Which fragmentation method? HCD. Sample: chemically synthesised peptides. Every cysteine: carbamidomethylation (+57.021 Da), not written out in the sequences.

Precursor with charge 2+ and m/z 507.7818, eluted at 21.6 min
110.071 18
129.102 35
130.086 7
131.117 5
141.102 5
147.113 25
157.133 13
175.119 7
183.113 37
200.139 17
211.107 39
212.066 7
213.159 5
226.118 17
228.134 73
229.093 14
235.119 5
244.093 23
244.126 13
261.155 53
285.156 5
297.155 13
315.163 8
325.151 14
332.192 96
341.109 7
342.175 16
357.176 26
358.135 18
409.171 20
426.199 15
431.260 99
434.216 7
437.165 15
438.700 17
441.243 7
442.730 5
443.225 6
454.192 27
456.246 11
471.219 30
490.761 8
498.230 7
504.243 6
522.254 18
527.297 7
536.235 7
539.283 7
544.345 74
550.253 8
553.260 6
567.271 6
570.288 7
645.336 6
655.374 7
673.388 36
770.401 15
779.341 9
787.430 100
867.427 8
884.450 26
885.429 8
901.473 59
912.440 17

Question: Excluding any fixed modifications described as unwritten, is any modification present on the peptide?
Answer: No, nothing to report.

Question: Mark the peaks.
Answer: 147.113 is y1 +K; 261.155 is y2 +N; 332.192 is y3 +A; 431.260 is y4 +V; 544.345 is y5 +I; 673.388 is y6 +E; 787.430 is y7 +N; 901.473 is y8 +N; 228.134 is b2 +LN; 342.175 is b3 +N; 471.219 is b4 +E; 129.102 is y1-H2O; 130.086 is y1-NH3; 244.126 is y2-NH3; 315.163 is y3-NH3; 655.374 is y6-H2O; 770.401 is y7-NH3; 884.450 is y8-NH3; 442.730 is y8-NH3²⁺; 211.107 is b2-NH3; 325.151 is b3-NH3; 454.192 is b4-NH3; 567.271 is b5-NH3; 200.139 is a2; 443.225 is a4; 213.159 is internal IV; 229.093 is internal NN; 244.093 is internal NE; 285.156 is internal VAN; 357.176 is internal NEI; 358.135 is internal NNE; 456.246 is internal NEIV

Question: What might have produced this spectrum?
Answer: LNNEIVANK
Posterior probability: 99%

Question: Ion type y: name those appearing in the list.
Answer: y1, y2, y3, y4, y5, y6, y7 and y8.

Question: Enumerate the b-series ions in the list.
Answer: b2, b3 and b4.

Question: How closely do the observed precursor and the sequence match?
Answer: The deviation from the calculated m/z of 507.7826 is -1.5 ppm.

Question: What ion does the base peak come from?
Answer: The ion observed at m/z 787.430 is y7. It represents the last 7 residues (NEIVANK), charge 1+.